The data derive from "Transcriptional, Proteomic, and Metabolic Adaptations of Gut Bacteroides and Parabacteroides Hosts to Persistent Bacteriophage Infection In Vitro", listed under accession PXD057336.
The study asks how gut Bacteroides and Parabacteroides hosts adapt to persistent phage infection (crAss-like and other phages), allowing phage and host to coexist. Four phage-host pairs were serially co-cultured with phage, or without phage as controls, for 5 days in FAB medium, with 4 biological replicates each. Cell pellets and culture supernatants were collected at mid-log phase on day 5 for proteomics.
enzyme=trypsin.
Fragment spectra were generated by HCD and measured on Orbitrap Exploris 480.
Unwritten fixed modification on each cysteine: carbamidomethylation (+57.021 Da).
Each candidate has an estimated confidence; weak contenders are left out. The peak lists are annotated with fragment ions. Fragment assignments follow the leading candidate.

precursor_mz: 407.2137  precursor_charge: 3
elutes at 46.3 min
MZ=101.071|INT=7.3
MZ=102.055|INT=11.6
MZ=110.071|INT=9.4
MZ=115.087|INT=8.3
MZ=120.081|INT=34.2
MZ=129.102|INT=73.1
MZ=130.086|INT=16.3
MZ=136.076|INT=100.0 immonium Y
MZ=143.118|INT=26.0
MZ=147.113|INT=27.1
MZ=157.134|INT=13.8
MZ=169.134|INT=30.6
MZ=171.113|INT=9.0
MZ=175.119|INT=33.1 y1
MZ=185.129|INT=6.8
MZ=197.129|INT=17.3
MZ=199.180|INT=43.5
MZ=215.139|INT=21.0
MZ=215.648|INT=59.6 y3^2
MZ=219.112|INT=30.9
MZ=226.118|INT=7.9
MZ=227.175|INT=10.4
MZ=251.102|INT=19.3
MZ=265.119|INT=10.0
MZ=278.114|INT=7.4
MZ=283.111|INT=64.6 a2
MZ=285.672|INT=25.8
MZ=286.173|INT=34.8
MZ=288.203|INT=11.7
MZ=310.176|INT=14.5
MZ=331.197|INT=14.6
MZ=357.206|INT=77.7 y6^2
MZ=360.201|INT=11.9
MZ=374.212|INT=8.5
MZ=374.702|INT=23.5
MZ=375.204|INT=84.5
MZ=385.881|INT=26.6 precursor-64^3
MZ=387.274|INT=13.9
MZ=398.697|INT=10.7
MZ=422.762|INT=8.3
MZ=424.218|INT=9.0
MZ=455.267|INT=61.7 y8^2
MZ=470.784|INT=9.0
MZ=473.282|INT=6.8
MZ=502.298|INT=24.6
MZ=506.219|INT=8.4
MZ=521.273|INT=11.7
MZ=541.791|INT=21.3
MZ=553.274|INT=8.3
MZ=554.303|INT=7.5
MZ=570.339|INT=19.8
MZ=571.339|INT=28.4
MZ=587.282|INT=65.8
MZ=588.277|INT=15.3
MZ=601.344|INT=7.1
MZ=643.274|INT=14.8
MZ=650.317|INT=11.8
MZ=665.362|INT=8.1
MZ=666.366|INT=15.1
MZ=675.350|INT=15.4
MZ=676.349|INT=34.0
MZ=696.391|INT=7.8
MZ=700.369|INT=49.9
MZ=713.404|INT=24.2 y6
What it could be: {"M[Oxidation]YPVPADVRR": 0.90}
Mods: oxidation on M1; Chemical formula: C53H86N16O15S; Precursor mass error: +1.1 ppm; Share of listed intensity explained: 29%